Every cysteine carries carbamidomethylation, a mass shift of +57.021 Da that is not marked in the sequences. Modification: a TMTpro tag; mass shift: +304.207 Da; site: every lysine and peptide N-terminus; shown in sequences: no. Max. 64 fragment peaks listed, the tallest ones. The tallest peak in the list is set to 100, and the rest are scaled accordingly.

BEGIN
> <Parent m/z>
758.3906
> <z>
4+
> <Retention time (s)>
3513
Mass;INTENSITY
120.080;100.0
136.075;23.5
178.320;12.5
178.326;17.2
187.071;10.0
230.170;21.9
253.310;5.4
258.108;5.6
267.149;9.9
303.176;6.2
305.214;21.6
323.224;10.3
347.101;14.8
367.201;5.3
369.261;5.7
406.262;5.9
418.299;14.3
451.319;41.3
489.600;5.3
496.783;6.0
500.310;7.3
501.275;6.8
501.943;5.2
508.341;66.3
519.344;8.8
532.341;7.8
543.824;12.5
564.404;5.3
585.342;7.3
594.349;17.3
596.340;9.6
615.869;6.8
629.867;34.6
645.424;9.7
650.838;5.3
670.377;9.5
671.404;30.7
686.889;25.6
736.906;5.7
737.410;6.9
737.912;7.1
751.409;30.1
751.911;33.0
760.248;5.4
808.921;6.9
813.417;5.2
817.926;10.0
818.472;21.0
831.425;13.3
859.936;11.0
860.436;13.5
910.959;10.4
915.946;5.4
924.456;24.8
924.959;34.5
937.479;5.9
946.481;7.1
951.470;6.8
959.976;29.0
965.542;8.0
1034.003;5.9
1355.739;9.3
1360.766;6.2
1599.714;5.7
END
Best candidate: KYGETANECGEAFFFYGK, 99%
Mods: only the fixed ones; Molecular formula: C121[13C]21H207N25[15N]6O39S; Error: -2.7 ppm; Intensity explained: 69%; Bond coverage: 15 of 17; From protein: Nuclear autoantigenic sperm protein (NASP, P49321); Protein positions: 76-93; Species: Homo sapiens; Precursor neutral mass: 3029.533 Da
Peaks accounted for: 120.080 is imm F | 136.075 is imm Y | 187.071 is internal GE | 258.108 is internal GEA | 305.214 is intact tag | 347.101 is internal ECG | 369.261 is b1^2+ | 451.319 is y1 | 508.341 is y2 | 543.824 is b4^2+ | 585.342 is b5-H2O^2+ | 594.349 is b5^2+ | 629.867 is b6^2+ | 671.404 is y3 | 686.889 is b7^2+ | 751.409 is b8^2+ | 751.911 is b8^2+ M+1 | 818.472 is y4 | 831.425 is b9^2+ | 859.936 is b10^2+ | 860.436 is b10^2+ M+1 | 915.946 is b11-NH3^2+ | 924.456 is b11^2+ | 924.959 is b11^2+ M+1 | 951.470 is b12-NH3^2+ | 959.976 is b12^2+ | 965.542 is y5 | 1355.739 is b7-NH3

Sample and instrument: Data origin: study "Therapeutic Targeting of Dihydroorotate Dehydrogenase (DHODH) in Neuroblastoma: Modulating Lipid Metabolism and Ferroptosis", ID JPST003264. The biological material was derived from Homo sapiens. Recorded for this sample: strain: SK-N-BE(2)C; material: cells; medium: DMEM with 10% fetal bovine serum; mixed conditions: Regorafenib vs DMSO vehicle, DHODH shRNA knockdown vs LacZ control; fraction: fraction 7. Peptides were generated by digestion with trypsin. Acquired on Orbitrap Fusion Lumos with HCD.